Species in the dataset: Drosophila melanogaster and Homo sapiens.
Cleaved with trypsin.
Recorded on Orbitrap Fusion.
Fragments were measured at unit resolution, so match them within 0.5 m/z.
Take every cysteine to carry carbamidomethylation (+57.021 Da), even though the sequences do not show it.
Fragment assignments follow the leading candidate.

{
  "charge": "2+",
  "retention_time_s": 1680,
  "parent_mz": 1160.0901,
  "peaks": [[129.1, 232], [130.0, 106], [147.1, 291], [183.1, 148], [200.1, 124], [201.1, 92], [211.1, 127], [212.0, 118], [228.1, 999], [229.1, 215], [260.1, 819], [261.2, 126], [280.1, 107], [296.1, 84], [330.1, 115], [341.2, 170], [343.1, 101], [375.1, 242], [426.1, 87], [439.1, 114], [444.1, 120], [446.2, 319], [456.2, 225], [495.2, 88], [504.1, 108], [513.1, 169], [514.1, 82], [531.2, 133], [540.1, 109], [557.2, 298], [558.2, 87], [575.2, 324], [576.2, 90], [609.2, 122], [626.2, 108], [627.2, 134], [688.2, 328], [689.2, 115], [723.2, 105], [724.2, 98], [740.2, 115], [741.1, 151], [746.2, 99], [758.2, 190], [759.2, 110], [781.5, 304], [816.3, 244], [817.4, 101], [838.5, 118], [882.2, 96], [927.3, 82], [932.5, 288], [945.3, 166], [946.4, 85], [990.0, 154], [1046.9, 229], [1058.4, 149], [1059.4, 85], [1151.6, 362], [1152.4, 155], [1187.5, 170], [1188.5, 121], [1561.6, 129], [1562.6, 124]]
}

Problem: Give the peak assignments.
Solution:
y1 +K	147.1
y2 +I	260.1
y3 +D	375.1
y4 +A	446.2
y5 +E	575.2
y6 +L	688.2
y7 +K	816.3
y8 +E	945.3
y9 +L	1058.4
y10 +E	1187.5
y13 +PNY	1561.6
y13^2+	781.5
y14^2+ +N	838.5
y16^2+ +TS	932.5
y17^2+ +D	990.0
b2 +LN	228.1
b3 +L	341.2
b4 +D	456.2
b5 +T	557.2
b7 +SN	758.2
y8-H2O	927.3
b2-NH3	211.1
b4-NH3	439.1
b5-NH3	540.1
b6-H2O	626.2
b6-NH3	627.2
b7-H2O	740.2
a2	200.1
y5 M+1	576.2
y6 M+1	689.2
b7 M+1	759.2
y7 M+1	817.4
y8 M+1	946.4
y9 M+1	1059.4
y10 M+1	1188.5
y13 M+1	1562.6

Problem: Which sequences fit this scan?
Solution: LNLDTSNPNYELEKLEADIK [99%]

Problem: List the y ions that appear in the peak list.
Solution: y1, y2, y3, y4, y5, y6, y7, y8, y9, y10, y13, y14, y16 and y17.

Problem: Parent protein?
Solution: Integrator complex subunit 14 (IntS14, Q9VPY0, Drosophila melanogaster), residues 325 to 344.